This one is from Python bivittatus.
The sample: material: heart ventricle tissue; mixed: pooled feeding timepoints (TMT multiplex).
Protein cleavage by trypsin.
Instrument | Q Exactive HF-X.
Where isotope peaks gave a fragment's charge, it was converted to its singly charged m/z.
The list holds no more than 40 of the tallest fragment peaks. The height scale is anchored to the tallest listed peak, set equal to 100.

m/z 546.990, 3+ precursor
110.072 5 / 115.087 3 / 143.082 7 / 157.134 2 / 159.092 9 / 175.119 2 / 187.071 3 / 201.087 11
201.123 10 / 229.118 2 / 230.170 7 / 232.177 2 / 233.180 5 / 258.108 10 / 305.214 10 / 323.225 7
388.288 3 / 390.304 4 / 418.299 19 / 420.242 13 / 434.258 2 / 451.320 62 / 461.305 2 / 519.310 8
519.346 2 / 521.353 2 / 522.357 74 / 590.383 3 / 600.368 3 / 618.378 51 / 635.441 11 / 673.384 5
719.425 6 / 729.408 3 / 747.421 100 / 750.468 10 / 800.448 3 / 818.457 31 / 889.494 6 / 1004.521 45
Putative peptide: (+304.21)-LEAEAADLAK(+304.21) (secure, 99%)
PTMs: a TMTpro tag on the N-terminus and a TMTpro tag on K10
Backbone bonds with an ion: 8 of 9
Neutral mass: 1637.948 Da
Peak labels:
115.087	internal-AA-CO
143.082	internal-AA
187.071	internal-AD
201.087	internal-EA
201.123	internal-DL-CO
229.118	internal-DL
258.108	internal-AAD
305.214	cleaved tag
390.304	a(1)
418.299	b(1)
451.320	y(1)
519.346	a(2)
522.357	y(2)
590.383	a(3)
600.368	b(3)-H2O
618.378	b(3)
635.441	y(3)
719.425	a(4)
729.408	b(4)-H2O
747.421	b(4)
750.468	y(4)
800.448	b(5)-H2O
818.457	b(5)
889.494	b(6)
1004.521	b(7)